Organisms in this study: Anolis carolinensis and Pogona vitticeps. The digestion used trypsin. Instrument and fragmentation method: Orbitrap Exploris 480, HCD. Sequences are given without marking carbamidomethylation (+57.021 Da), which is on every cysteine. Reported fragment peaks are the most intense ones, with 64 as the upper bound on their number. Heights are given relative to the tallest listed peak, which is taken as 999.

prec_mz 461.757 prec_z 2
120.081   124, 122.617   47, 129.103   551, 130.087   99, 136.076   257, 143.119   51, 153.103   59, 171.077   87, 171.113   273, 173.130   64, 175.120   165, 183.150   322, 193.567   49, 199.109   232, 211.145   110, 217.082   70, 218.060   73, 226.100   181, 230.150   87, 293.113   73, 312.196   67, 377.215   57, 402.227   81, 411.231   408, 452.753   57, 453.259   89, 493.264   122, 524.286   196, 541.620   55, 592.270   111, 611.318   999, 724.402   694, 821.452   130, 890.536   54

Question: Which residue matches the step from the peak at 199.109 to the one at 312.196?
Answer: The distance between the peaks is 113.087, which fits the residue mass of leucine or isoleucine (L/I), 113.084.

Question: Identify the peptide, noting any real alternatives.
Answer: TPLSFTTR - 99%

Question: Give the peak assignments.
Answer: 120.081 [imm(F)], 171.113 [a2], 175.120 [y1], 183.150 [int PL-CO], 199.109 [b2], 211.145 [int PL], 312.196 [b3], 377.215 [y3], 402.227 [y7-H2O++], 411.231 [y7++], 452.753 [parent-H2O++], 524.286 [y4], 611.318 [y5], 724.402 [y6], 821.452 [y7]

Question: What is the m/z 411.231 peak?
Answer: Identity of m/z 411.231: y7++ - the last 7 residues (PLSFTTR), charge 2+.

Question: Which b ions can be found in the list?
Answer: b2 and b3.

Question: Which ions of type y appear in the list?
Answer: y1, y3, y4, y5, y6 and y7.